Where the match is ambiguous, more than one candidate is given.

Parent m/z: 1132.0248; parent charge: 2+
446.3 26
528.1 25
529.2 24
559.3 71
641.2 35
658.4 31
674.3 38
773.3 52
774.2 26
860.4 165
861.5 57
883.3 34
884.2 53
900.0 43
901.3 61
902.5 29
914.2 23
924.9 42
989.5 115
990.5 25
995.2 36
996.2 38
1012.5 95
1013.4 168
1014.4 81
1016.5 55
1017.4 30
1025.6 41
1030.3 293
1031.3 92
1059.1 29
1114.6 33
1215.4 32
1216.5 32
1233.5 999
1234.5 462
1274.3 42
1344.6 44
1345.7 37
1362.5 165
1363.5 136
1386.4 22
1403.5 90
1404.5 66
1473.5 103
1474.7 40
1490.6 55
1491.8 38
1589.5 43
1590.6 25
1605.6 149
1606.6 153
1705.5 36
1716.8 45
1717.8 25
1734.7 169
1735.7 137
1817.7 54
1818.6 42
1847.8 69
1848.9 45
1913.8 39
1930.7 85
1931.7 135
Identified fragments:
y4	446.3
y5 +L	559.3
y6 +D	674.3
y8 +GE	860.4
y9 +E	989.5
y11 +PF	1233.5
y12 +E	1362.5
y13 +Q	1490.6
y14 +D	1605.6
y15 +E	1734.7
y16 +I	1847.8
y18++ +AM	1025.6
b5	529.2
b7 +ED	773.3
b8 +Q	901.3
b9 +E	1030.3
b12 +PFE	1403.5
b14 +GE	1589.5
b16 +DL	1817.7
b17 +L	1930.7
y11-H2O	1215.4
y11-NH3	1216.5
y12-H2O	1344.6
y15-H2O	1716.8
b6-NH3	641.2
b8-H2O	883.3
b8-NH3	884.2
b9-NH3	1013.4
b12-NH3	1386.4
b17-NH3	1913.8
b7 isotope	774.2
y8 isotope	861.5
y9 isotope	990.5
b9-NH3 isotope	1014.4
b9 isotope	1031.3
y11 isotope	1234.5
y12-H2O isotope	1345.7
y12 isotope	1363.5
b12 isotope	1404.5
y13 isotope	1491.8
b14 isotope	1590.6
y14 isotope	1606.6
y15-H2O isotope	1717.8
y15 isotope	1735.7
b16 isotope	1818.6
y16 isotope	1848.9
Possible peptides: {"VNAMIEDQEPFEGEDLLDAK": 0.99}
PTMs: none | Chemical formula: C97H151N23O37S | Theoretical neutral mass: 2262.0362 Da | Mass error: -0.5 ppm | Bond coverage: 13 of 19 | Observed mass: 2262.035 Da

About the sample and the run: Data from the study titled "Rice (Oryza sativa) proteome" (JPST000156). The sample material stems from Oryza sativa. Recorded for this sample: material: undifferentiated cultured cells; extract: tryptic digest. The protease here was trypsin. Instrument of acquisition: LTQ Orbitrap. Expect fragment mass errors of up to 0.5 m/z.